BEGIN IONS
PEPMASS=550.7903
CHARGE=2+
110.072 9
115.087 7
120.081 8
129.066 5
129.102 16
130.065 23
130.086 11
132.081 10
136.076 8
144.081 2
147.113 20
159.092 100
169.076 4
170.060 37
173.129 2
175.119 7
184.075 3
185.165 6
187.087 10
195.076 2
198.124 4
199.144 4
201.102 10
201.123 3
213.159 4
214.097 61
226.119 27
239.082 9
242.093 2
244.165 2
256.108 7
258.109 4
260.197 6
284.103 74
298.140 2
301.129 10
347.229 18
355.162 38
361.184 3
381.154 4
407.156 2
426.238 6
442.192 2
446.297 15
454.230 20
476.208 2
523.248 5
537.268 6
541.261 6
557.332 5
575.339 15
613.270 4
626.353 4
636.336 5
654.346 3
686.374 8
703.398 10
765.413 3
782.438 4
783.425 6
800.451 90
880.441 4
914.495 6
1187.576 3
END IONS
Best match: WNPQEVSLK, secure
Mods: none | Molecular formula: C50H77N13O15 | Error: -0.1 ppm | Bond coverage: 8 of 8 | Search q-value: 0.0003 | Order not shown by the fragments: none
Fragment annotation:
  159.092 immonium W
  800.451 y7
  284.103 b2-NH3
  355.162 internal PQE
  226.119 internal PQ
  454.230 internal PQEV
  147.113 y1
  347.229 y3
  129.102 y1-H2O
  575.339 y5
  446.297 y4
  130.086 y1-NH3
  301.129 b2
  703.398 y6
  686.374 y6-NH3
  260.197 y2
  783.425 y7-NH3
  541.261 internal PQEVS
  914.495 y8
  557.332 y5-H2O
  258.109 internal QE
  198.124 internal PQ-CO
  782.438 y7-H2O
  381.154 b3-NH3
  201.123 internal SL
  654.346 internal PQEVSL
  173.129 internal SL-CO

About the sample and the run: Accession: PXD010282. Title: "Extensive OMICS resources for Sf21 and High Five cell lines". Species in the dataset: Spodoptera frugiperda and Trichoplusia ni. Recorded for this sample: strain: Sf21; material: cells; extract: tryptic peptides, high pH reversed-phase prefractionated; method: MaxQuant Andromeda peak list, HCD FTMS. Cleavage enzyme: trypsin. Fragment m/z values are singly charged equivalents where a charge could be assigned, and as recorded otherwise.